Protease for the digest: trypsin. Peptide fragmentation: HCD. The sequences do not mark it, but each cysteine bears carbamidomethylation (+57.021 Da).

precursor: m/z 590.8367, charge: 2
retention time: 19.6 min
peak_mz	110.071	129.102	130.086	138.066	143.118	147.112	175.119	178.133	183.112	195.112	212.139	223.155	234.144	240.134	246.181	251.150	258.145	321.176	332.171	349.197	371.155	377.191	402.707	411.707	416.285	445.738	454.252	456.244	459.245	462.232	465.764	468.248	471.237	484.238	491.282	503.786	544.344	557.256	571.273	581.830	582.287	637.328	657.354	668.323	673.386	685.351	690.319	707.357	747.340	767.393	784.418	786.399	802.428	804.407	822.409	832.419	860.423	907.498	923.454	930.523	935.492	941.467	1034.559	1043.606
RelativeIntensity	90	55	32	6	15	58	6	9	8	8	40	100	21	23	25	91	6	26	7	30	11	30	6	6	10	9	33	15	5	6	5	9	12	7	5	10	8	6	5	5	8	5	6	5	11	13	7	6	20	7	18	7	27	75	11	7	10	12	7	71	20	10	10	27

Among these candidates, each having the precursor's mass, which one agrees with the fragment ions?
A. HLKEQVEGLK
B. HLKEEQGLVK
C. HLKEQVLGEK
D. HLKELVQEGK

HLKEEQGLVK, choice B. b and y ions matched to peaks: 8 for A, 16 for B, 8 for C and 8 for D.

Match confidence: very high, 99%
Marked peaks: 110.071 = immonium H | 129.102 = y1-18 | 130.086 = y1-17 | 147.112 = y1 | 223.155 = a2 | 240.134 = internal KE-18 | 246.181 = y2 | 251.150 = b2 | 258.145 = internal KE | 402.707 = b7-18^2+ | 411.707 = b7^2+ | 416.285 = y4 | 459.245 = b8-18^2+ | 465.764 = y8^2+ | 468.248 = b8^2+ | 544.344 = y5 | 581.830 = prec-18^2+ | 637.328 = b5 | 673.386 = y6 | 784.418 = y7-18 | 802.428 = y7 | 822.409 = b7 | 907.498 = a8 | 930.523 = y8 | 935.492 = b8 | 1034.559 = b9 | 1043.606 = y9